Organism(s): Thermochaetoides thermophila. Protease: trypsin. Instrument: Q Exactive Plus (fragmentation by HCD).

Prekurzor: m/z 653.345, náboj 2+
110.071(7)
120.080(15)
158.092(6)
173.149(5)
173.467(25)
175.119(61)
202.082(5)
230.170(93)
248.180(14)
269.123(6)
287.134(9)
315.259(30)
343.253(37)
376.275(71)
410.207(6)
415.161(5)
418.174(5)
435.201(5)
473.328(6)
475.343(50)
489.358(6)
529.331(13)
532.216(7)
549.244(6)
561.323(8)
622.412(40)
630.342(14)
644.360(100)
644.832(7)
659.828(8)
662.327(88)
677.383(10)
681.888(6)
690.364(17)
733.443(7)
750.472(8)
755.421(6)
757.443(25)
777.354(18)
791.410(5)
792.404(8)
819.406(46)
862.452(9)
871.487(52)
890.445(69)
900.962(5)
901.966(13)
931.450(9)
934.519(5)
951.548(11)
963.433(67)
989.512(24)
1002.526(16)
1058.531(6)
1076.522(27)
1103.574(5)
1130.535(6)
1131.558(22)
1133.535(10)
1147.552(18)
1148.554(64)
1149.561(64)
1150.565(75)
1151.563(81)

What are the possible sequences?
1. (tmt)-IWDINMER [99%]

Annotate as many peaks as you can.
158.092 is y1-NH3, 175.119 is y1, 230.170 is intact tag, 287.134 is y2-NH3, 315.259 is a1, 343.253 is b1, 418.174 is y3-NH3, 435.201 is y3, 529.331 is b2, 532.216 is y4-NH3, 549.244 is y4, 644.360 is b3, 644.832 is precursor-NH3++, 662.327 is y5, 757.443 is b4, 777.354 is y6, 871.487 is b5, 963.433 is y7, 1002.526 is b6, 1103.574 is a7, 1131.558 is b7